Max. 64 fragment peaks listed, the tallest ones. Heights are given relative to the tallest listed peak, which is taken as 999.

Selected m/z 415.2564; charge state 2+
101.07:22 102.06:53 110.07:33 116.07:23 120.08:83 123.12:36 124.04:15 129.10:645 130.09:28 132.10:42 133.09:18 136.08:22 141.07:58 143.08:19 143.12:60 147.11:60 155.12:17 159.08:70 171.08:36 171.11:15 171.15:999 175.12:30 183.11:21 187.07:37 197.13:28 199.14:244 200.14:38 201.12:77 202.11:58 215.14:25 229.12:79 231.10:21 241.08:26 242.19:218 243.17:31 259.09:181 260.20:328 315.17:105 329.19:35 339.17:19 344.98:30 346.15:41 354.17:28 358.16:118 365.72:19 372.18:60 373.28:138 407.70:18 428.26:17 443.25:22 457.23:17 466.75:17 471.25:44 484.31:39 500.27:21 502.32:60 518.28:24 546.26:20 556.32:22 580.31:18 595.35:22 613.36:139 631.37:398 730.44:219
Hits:
- VVEELKL | 99%
Elemental formula: C38H68N8O12
Precursor mass error: +3.1 ppm
Intensity explained: 65%
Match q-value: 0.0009
Precursor neutral mass: 828.498 Da
Peptide ends: one end was not made by the enzyme
Peak assignments: imm E 102.06, y1 132.10, a2 171.15, b2 199.14, VE-CO internal 201.12, VE internal 229.12, EE-CO internal 231.10, EE-H2O internal 241.08, y2-H2O 242.19, y2-NH3 243.17, EE internal 259.09, y2 260.20, EEL-H2O internal 354.17, VEE internal 358.16, y6++ 365.72, EEL internal 372.18, y3 373.28, b4 457.23, VEEL internal 471.25, y4-H2O 484.31, EELK internal 500.27, y4 502.32, y5-H2O 613.36, y5 631.37, y6 730.44

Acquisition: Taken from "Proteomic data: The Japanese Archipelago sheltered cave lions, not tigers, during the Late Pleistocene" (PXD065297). Sample details: organism: Panthera tigris; material: bone; setting: modern museum specimen; extract: ammonium bicarbonate extraction, trypsin digestion. The proteins underwent trypsin digestion. Setup: Orbitrap Exploris 480, HCD.